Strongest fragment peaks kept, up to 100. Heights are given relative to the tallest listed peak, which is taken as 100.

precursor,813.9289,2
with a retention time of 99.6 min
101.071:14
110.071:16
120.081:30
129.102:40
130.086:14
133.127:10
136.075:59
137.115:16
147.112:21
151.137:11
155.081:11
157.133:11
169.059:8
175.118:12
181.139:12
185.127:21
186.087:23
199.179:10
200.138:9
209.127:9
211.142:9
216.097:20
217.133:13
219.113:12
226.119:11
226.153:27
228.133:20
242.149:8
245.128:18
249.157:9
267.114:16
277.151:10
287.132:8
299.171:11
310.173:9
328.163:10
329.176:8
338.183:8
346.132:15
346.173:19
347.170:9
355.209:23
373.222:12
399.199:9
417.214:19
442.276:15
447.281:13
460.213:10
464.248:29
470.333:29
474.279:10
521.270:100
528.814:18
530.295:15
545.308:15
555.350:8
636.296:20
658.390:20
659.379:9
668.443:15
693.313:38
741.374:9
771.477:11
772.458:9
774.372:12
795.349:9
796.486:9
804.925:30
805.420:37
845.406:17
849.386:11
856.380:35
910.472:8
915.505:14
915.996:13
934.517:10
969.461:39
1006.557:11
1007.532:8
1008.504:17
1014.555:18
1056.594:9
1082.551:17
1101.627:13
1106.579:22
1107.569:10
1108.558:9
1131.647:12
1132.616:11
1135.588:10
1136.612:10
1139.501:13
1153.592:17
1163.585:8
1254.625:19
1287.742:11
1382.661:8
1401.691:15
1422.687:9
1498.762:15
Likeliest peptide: KPFTAILYGN(deam)GPGYK
ID confidence: high
Competing matches: n/a
Modifications: deamidation on N10
Elemental formula: C78H115N17O21
Error: -1.3 ppm
Intensity explained: 56%
Bonds covered: 13 of 14
Organism: Homo sapiens
Assigned peaks: immonium F at 120.081, y1-18 at 129.102, y1-17 at 130.086, immonium Y at 136.075, y1 at 147.112, GP internal at 155.081, AI-28 internal at 157.133, AI internal at 185.127, b2-17 at 209.127, PF-28 internal at 217.133, b2 at 226.153, PF internal at 245.128, LY-28 internal at 249.157, LY internal at 277.151, y2 at 310.173, PFT-18 internal at 328.163, PFT internal at 346.173, y7(2+) at 347.170, b3-18 at 355.209, b3 at 373.222, PFTA internal at 417.214, y4 at 464.248, b4 at 474.279, y5 at 521.270, PFTAI internal at 530.295, b5 at 545.308, y6 at 636.296, b6 at 658.390, y7 at 693.313, y14-17(2+) at 741.374, b7 at 771.477, prec-18(2+) at 804.925, prec-17(2+) at 805.420, y8 at 856.380, y9 at 969.461, y10 at 1082.551, b10 at 1106.579, y11 at 1153.592, y12 at 1254.625, y13 at 1401.691, y14 at 1498.762

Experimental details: Species: Homo sapiens. Experimental condition: material: cultured cells; method: SILAC triplex (light, medium, heavy), Q Exactive HCD DDA; mixed cell types: embryonic stem cells, embryonic stem cell-derived MSC, bone marrow-derived MSC; extract: cytosolic protein fraction; fraction: 12. Digestion: trypsin. Fragment ions were generated by HCD.